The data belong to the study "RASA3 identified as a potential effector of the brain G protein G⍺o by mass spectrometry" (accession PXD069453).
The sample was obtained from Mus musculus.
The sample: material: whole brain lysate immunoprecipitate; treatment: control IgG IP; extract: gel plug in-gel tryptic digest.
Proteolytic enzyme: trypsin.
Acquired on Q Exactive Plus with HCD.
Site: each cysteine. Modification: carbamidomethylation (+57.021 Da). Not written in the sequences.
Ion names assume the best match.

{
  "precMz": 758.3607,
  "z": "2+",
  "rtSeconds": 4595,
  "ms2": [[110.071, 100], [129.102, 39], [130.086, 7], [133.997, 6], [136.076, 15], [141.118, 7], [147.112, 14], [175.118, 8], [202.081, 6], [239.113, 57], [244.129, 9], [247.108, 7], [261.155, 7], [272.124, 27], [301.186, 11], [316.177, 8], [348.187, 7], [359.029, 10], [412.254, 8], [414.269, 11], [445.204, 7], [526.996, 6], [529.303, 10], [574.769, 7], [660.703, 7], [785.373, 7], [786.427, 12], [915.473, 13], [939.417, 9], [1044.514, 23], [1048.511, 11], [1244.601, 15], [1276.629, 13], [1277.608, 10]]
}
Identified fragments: y(1) (147.11), y(3) (301.19), y(4) (414.27), y(5) (529.30), y(8) (786.43), y(9) (915.47), y(10) (1044.51), y(12) (1244.60), b(3) (272.12), y(1)-H2O (129.10), y(1)-NH3 (130.09), a(3) (244.13)
Peptide: DGVAEEEGTVDLGPK - almost certain, 99%
Mods: none | Elemental formula: C63H102N16O27 | Monoisotopic mass: 1514.7100 Da | Precursor error: -2.1 ppm | Share of listed intensity explained: 37% | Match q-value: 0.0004 | Order not fixed by the main ion series: D1-V3, A4-E5, G8-V10, G13-P14